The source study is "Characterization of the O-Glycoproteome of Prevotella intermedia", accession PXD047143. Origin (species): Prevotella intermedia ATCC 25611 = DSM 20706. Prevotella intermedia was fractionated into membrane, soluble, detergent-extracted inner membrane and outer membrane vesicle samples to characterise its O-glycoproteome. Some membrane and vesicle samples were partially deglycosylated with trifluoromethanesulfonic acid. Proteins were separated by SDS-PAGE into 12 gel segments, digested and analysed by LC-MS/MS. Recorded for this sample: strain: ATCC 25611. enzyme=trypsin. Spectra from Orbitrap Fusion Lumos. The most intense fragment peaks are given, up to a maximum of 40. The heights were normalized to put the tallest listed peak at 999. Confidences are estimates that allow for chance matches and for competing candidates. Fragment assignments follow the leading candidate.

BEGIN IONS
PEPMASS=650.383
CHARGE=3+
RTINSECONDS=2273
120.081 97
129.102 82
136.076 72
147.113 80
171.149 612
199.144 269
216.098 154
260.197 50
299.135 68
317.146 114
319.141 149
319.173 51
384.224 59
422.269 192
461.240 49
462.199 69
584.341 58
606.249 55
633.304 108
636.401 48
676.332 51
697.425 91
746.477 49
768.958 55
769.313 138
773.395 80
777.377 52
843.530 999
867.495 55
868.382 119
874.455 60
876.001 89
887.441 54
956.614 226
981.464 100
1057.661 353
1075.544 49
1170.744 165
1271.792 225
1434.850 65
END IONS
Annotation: 147.113 (y1 +K), 260.197 (y2 +L), 746.477 (y6), 843.530 (y7 +P), 422.269 (y7++), 956.614 (y8 +L), 1057.661 (y9 +T), 1170.744 (y10 +L), 1271.792 (y11 +T), 636.401 (y11++), 1434.850 (y12 +Y), 876.001 (y15++ +TNT), 584.341 (y15+++), 199.144 (b2 +VV), 129.102 (y1-H2O), 867.495 (y15-NH3++), 171.149 (a2), 216.098 (internal TN), 299.135 (internal TNT-H2O), 317.146 (internal TNT), 384.224 (internal PTK[Carbamidomethyl]), 697.425 (internal PTK[Carbamidomethyl]TVL), 136.076 (immonium Y)
Top candidate: VVTNTYTLTLPTK[Carbamidomethyl]TVLK - 0.70; alternatively none of these - 0.30